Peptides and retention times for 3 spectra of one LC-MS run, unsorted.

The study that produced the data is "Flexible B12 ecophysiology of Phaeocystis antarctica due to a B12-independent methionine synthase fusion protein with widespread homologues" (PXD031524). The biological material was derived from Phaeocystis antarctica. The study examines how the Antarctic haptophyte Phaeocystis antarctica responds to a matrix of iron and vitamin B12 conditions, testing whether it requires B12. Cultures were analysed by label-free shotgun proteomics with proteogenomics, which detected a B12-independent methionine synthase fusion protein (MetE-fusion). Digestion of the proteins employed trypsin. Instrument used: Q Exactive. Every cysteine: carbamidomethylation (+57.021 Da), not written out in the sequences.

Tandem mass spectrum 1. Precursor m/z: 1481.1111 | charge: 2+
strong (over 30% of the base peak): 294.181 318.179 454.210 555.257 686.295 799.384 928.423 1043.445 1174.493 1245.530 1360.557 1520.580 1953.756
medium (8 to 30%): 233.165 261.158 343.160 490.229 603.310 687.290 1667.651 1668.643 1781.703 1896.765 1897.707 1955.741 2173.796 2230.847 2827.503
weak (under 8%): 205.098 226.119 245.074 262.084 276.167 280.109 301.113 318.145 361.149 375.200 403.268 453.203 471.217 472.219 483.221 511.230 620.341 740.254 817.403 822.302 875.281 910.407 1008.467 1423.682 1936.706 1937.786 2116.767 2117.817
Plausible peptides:
1. IFGLGDQGGYGDNFCDAMDELMTCFK | very strong, 99%
Ion assignments: FG internal = 205.10, a_2 = 233.17, DE internal = 245.07, b_2 = 261.16, TC internal = 262.08, y_2-H2O = 276.17, y_2 = 294.18, GDQ internal = 301.11, b_3 = 318.18, GLGD internal = 343.16, FGLG internal = 375.20, y_3 = 454.21, y_4 = 555.26, b_6 = 603.31, y_5 = 686.30, y_6 = 799.38, y_7-H2O = 910.41, y_7 = 928.42, b_10 = 1008.47, y_8 = 1043.45, y_9 = 1174.49, y_10 = 1245.53, y_11 = 1360.56, y_12 = 1520.58, y_13 = 1667.65, y_13 13C = 1668.64, y_14 = 1781.70, y_16-NH3 = 1936.71, y_16 = 1953.76, y_18 = 2173.80, y_19 = 2230.85
RT: 112.8 min

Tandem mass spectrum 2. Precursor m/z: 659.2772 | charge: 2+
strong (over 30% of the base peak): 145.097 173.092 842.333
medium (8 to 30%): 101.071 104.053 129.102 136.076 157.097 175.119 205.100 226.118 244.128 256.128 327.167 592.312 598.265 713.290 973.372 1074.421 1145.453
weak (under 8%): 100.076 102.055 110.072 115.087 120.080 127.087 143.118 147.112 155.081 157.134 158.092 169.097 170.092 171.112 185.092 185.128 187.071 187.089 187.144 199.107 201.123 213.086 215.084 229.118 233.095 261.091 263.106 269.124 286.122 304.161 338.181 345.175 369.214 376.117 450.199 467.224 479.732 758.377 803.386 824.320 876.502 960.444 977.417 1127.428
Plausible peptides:
1. TAATMEDMYER | very strong, 99%
Ion assignments: E immonium = 102.06, M immonium = 104.05, Y immonium = 136.08, a_2 = 145.10, b_2-H2O = 155.08, y_1-NH3 = 158.09, b_2 = 173.09, y_1 = 175.12, TM-CO internal = 205.10, TM-H2O internal = 215.08, b_3-H2O = 226.12, TM internal = 233.10, b_3 = 244.13, ME internal = 261.09, y_2 = 304.16, b_4-H2O = 327.17, b_4 = 345.18, MED internal = 376.12, y_3-NH3 = 450.20, y_3 = 467.22, y_4 = 598.27, y_5 = 713.29, y_6-H2O = 824.32, y_6 = 842.33, y_7 = 973.37, y_8 = 1074.42, y_9 = 1145.45
RT: 36.5 min

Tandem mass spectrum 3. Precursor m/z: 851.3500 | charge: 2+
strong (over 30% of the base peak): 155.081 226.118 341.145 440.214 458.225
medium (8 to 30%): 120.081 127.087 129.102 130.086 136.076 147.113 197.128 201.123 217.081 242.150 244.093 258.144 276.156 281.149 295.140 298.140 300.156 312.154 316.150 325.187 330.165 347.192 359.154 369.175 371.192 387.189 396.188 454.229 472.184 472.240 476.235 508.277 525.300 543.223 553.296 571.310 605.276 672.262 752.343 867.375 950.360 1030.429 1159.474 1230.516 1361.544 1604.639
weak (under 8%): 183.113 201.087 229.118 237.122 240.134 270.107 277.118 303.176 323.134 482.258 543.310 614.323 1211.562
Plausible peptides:
1. PGADMAEYDFEEAEK | very strong, 99%
Ion assignments: F immonium = 120.08, a_2 = 127.09, y_1-H2O = 129.10, y_1-NH3 = 130.09, Y immonium = 136.08, y_1 = 147.11, b_2 = 155.08, AE internal = 201.09, b_3 = 226.12, GAD internal = 244.09, y_2-H2O = 258.14, y_2 = 276.16, FE internal = 277.12, b_4-H2O = 323.13, y_3-NH3 = 330.17, b_4 = 341.15, y_3 = 347.19, y_4-H2O = 458.23, b_5 = 472.18, y_4 = 476.24, b_6 = 543.22, y_5 = 605.28, b_7 = 672.26, y_6 = 752.34, y_7 = 867.38, b_9 = 950.36, y_8 = 1030.43, y_9 = 1159.47, y_10 = 1230.52, y_11 = 1361.54, y_14 = 1604.64
RT: 55.2 min